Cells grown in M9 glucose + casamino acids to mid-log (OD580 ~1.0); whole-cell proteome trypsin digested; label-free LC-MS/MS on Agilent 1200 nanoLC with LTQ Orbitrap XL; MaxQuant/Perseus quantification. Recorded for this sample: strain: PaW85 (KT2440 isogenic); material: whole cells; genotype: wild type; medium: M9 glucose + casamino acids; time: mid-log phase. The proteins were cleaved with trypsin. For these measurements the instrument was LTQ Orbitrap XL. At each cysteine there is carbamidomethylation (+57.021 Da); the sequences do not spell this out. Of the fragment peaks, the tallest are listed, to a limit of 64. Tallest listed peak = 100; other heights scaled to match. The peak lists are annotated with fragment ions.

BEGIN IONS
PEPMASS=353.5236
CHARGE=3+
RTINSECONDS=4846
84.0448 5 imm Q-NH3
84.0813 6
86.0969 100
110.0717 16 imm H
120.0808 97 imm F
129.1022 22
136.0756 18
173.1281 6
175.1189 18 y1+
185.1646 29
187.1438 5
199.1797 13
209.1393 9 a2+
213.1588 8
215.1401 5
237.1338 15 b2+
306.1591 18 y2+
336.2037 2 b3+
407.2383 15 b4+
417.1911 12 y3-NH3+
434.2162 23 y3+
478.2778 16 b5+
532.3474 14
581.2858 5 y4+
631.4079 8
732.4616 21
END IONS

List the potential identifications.
1. HVVAAFQMR | 0.99